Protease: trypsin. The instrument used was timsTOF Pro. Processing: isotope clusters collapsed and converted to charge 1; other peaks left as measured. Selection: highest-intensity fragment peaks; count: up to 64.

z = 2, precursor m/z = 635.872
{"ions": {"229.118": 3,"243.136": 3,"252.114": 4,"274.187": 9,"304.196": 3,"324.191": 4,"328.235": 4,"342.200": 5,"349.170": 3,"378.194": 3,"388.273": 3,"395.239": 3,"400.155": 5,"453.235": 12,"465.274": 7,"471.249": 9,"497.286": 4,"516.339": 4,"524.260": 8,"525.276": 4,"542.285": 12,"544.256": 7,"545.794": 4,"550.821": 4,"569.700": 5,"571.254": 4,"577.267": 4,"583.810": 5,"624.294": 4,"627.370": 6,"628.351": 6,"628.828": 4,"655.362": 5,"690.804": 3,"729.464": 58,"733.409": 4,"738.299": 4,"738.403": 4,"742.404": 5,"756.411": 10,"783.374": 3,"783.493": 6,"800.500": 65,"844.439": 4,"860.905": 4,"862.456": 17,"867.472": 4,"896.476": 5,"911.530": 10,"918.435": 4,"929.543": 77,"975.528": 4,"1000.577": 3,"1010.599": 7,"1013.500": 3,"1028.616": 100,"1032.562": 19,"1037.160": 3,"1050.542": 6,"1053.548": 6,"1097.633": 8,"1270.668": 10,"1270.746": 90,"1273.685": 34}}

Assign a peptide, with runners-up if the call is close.
EIVEAK(hib)QIVR
Confidence in the match: probable, 90%

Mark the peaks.
y2 +VR = 274.187, y5 +K(hib)QI = 729.464, y6 +A = 800.500, y7 +E = 929.543, y7^2 = 465.274, y8 +V = 1028.616, b2 +EI = 243.136, b3 +V = 342.200, b4 +E = 471.249, b5 +A = 542.285, b6 +K(hib) = 756.411, y7-18 = 911.530, y8-18 = 1010.599, b3-18 = 324.191, b4-18 = 453.235, b6-18 = 738.403, parent-17^2 = 627.370, parent = 1270.746, int VE = 229.118

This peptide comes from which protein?
THO complex subunit 2 (Thoc2, B1AZI6), residues 302 to 311.

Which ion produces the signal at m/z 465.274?
The identity of the m/z 465.274 peak is y7^2: the last 7 residues (EAKQIVR), charge 2+.